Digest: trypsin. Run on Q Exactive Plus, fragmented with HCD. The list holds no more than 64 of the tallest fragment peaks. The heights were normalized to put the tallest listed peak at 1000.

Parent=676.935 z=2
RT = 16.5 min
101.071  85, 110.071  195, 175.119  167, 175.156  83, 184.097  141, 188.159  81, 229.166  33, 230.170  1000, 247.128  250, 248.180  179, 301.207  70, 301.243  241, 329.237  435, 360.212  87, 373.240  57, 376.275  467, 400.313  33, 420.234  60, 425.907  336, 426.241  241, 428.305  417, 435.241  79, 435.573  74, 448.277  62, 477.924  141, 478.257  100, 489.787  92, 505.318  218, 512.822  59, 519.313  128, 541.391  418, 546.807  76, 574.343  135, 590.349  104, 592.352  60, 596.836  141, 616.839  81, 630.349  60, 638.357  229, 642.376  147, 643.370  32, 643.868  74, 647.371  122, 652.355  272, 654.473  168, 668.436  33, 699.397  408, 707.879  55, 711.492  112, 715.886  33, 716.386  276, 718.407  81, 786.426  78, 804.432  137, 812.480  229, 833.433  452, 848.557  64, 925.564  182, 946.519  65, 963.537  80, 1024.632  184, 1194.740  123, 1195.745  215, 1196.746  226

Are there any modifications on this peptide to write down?
Yes. To report: a TMT 6/10/11-plex tag on the N-terminus and a TMT 6/10/11-plex tag on K8.

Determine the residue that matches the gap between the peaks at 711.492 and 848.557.
The difference is 137.065, which corresponds to histidine (H), residue mass 137.059.

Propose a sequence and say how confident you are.
[+229.1629]-VVLIGHEK[+229.1629], secure

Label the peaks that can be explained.
376.28 -> y1, 505.32 -> y2, 642.38 -> y3, 699.40 -> y4, 812.48 -> y5, 925.56 -> y6, 1024.63 -> y7, 512.82 -> y7 2+, 329.24 -> b1, 428.31 -> b2, 541.39 -> b3, 654.47 -> b4, 711.49 -> b5, 848.56 -> b6, 301.24 -> a1, 400.31 -> a2, 110.07 -> immonium H, 230.17 -> cleaved tag

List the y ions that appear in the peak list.
y1, y2, y3, y4, y5, y6 and y7.

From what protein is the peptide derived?
Acetyl-coenzyme A carboxylase carboxyl transferase subunit alpha (accA, A0A5P6NBT6), residues 109 to 116.

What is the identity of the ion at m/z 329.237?
The peak at m/z 329.237 is assigned to b1, which represents the first residue (V), charge 1+.

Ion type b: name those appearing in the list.
b1, b2, b3, b4, b5 and b6.